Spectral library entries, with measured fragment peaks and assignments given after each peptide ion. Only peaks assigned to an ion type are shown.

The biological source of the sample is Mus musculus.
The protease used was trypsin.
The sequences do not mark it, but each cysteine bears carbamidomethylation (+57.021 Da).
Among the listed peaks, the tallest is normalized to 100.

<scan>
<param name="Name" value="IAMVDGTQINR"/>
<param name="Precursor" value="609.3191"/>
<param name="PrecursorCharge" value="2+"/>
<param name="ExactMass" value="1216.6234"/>
<peakList>
<pt mz="104.0531" intensity="32" ann="immonium M"/>
<pt mz="157.1334" intensity="31" ann="a2"/>
<pt mz="175.0897" intensity="5" ann="int(AM-CO)"/>
<pt mz="175.1189" intensity="9" ann="y1"/>
<pt mz="185.1283" intensity="61" ann="b2"/>
<pt mz="187.1070" intensity="1" ann="int(VD-CO)"/>
<pt mz="203.0861" intensity="9" ann="int(AM)"/>
<pt mz="203.1209" intensity="35" ann="int(MV-CO)"/>
<pt mz="215.1024" intensity="2" ann="int(VD)"/>
<pt mz="231.1158" intensity="8" ann="int(MV)"/>
<pt mz="272.1320" intensity="1" ann="y2-NH3"/>
<pt mz="287.1374" intensity="1" ann="int(GTQ)"/>
<pt mz="289.1624" intensity="8" ann="y2"/>
<pt mz="316.1683" intensity="23" ann="b3"/>
<pt mz="346.1427" intensity="6" ann="int(MVD)"/>
<pt mz="402.2448" intensity="7" ann="y3"/>
<pt mz="417.1820" intensity="2" ann="int(AMVD)"/>
<pt mz="451.7378" intensity="1" ann="y8^2"/>
<pt mz="530.3068" intensity="7" ann="y4"/>
<pt mz="631.3516" intensity="5" ann="y5"/>
<pt mz="670.3596" intensity="3" ann="y6-H2O"/>
<pt mz="671.3496" intensity="3" ann="y6-NH3"/>
<pt mz="688.3728" intensity="67" ann="y6"/>
<pt mz="785.3874" intensity="7" ann="y7-H2O"/>
<pt mz="786.3762" intensity="5" ann="y7-NH3"/>
<pt mz="803.3994" intensity="100" ann="y7"/>
<pt mz="884.4537" intensity="3" ann="y8-H2O"/>
<pt mz="885.4460" intensity="1" ann="y8-NH3"/>
<pt mz="902.4673" intensity="59" ann="y8"/>
<pt mz="1015.4947" intensity="3" ann="y9-H2O"/>
<pt mz="1016.4796" intensity="1" ann="y9-NH3"/>
<pt mz="1033.5065" intensity="41" ann="y9"/>
<pt mz="1104.5488" intensity="26" ann="y10"/>
</peakList>
</scan>
Conf.: 99%

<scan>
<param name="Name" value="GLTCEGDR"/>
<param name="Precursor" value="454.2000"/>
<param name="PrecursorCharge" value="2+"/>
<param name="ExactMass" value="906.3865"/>
<peakList>
<pt mz="102.0553" intensity="12" ann="immonium E"/>
<pt mz="112.0865" intensity="7" ann="immonium R-NH3"/>
<pt mz="133.0423" intensity="6" ann="immonium C(cam)"/>
<pt mz="143.1178" intensity="100" ann="a2"/>
<pt mz="158.0924" intensity="14" ann="y1-NH3"/>
<pt mz="171.1126" intensity="31" ann="b2"/>
<pt mz="175.1189" intensity="57" ann="y1"/>
<pt mz="244.1638" intensity="43" ann="a3"/>
<pt mz="272.1626" intensity="5" ann="b3"/>
<pt mz="318.6242" intensity="12" ann="y5^2"/>
<pt mz="347.1665" intensity="33" ann="y3"/>
<pt mz="360.1410" intensity="7" ann="y6-H2O^2"/>
<pt mz="369.1458" intensity="15" ann="y6^2"/>
<pt mz="416.6826" intensity="6" ann="y7-H2O^2"/>
<pt mz="445.1933" intensity="11" ann="prec-H2O^2"/>
<pt mz="458.1988" intensity="7" ann="y4-H2O"/>
<pt mz="476.2093" intensity="49" ann="y4"/>
<pt mz="636.2390" intensity="63" ann="y5"/>
<pt mz="719.2779" intensity="5" ann="y6-H2O"/>
<pt mz="737.2854" intensity="82" ann="y6"/>
</peakList>
</scan>
Conf.: 99%